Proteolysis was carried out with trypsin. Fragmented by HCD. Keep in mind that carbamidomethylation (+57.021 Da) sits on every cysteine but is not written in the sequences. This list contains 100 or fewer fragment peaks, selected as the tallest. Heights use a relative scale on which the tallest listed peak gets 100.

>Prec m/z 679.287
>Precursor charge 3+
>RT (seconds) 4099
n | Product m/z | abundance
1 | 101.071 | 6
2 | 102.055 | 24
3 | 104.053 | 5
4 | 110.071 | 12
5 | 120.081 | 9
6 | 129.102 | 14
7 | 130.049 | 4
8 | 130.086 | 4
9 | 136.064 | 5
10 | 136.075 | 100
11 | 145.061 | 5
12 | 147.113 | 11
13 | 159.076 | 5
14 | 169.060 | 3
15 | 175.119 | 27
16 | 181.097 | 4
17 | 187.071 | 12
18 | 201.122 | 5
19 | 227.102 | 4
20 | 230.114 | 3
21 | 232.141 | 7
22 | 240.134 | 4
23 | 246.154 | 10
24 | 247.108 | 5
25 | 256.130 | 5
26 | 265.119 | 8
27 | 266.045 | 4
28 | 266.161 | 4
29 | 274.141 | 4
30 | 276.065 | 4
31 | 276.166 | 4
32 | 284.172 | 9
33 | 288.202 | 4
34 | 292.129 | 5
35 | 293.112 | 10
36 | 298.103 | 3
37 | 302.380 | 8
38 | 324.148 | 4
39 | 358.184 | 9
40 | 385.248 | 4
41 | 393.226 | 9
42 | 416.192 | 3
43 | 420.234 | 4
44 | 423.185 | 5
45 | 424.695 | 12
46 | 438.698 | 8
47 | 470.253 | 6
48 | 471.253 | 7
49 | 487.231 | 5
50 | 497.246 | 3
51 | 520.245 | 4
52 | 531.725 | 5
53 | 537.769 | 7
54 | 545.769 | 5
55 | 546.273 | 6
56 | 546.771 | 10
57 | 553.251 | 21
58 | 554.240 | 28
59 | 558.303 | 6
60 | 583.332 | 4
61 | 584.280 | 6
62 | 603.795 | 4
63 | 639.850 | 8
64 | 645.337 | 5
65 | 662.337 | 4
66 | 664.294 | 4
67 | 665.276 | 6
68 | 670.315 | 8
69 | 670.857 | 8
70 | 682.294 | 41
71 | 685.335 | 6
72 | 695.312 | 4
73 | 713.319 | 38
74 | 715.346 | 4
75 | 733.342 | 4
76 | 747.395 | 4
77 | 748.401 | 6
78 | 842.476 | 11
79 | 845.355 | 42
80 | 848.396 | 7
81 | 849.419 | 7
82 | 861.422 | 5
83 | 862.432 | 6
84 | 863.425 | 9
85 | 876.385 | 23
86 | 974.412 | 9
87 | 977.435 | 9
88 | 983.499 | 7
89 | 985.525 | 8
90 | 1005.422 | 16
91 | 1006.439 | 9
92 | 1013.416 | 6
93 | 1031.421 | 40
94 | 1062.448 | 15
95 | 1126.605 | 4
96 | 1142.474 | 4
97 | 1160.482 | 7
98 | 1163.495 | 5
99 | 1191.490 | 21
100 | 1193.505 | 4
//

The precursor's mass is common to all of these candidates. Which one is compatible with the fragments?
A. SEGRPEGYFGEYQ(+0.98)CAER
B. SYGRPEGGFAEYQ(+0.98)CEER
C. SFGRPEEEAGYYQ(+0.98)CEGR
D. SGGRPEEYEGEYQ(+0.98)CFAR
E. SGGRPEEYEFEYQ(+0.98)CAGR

Final answer: D, SGGRPEEYEGEYQ(+0.98)CFAR. Matched b and y ions per candidate: 7 for A, 1 for B, 4 for C, 20 for D and 11 for E.

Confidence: 98%
Peak identities: 102.06: imm. E; 120.08: imm. F; 136.08: imm. Y; 145.06: b2; 159.08: int(EG-CO); 169.06: int(EG-H2O); 175.12: y1; 187.07: int(EG); 227.10: int(PE); 246.15: y2; 265.12: int(EY-CO); 293.11: int(EY); 358.18: b4; 393.23: y3; 423.19: y6^2; 438.70: b8^2; 531.73: b10^2; 553.25: y4; 584.28: b6; 665.28: y5-NH3; 682.29: y5; 685.34: a7; 695.31: b7-H2O; 713.32: b7; 845.36: y6; 848.40: a8; 876.39: b8; 974.41: y7; 977.44: a9; 1005.42: b9; 1006.44: b9 13C; 1013.42: y8-H2O; 1031.42: y8; 1062.45: b10; 1142.47: y9-H2O; 1160.48: y9; 1163.50: a11; 1191.49: b11